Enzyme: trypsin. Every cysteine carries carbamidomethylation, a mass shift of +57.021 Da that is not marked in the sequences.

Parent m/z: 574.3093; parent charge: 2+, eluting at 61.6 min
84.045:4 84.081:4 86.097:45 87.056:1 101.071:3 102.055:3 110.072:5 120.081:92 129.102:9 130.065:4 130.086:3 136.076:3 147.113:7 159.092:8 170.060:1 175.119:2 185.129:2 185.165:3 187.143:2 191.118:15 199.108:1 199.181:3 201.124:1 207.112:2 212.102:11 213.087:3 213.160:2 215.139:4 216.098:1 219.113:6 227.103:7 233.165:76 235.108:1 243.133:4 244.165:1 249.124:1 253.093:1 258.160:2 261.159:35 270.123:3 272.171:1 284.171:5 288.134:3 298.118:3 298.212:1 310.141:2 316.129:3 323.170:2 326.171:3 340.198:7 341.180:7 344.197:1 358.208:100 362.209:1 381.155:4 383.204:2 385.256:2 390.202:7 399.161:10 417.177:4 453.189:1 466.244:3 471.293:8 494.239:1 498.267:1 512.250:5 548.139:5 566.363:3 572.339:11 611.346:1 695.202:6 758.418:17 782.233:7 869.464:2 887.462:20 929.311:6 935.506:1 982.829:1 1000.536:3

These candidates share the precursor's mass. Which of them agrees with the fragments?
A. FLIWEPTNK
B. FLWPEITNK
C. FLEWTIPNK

Chosen: C (FLEWTIPNK).

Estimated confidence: 99%
Matched peaks: 84.05 (E-H2O immonium), 84.08 (K-NH3 immonium), 86.10 (L/I immonium), 87.06 (N immonium), 102.06 (E immonium), 120.08 (F immonium), 129.10 (y1-H2O), 130.09 (y1-NH3), 147.11 (y1), 159.09 (W immonium), 187.14 (internal TI-CO), 212.10 (internal PN), 215.14 (internal TI), 233.17 (a2), 243.13 (internal LE), 261.16 (b2), 270.12 (internal WT-H2O), 288.13 (internal WT), 298.12 (internal EW-H2O), 316.13 (internal EW), 340.20 (y3-H2O), 341.18 (y3-NH3), 358.21 (y3), 362.21 (a3), 390.20 (b3), 417.18 (internal EWT), 471.29 (y4), 498.27 (internal WTIP), 572.34 (y5), 758.42 (y6), 869.46 (b7-H2O), 887.46 (b7), 1000.54 (y8)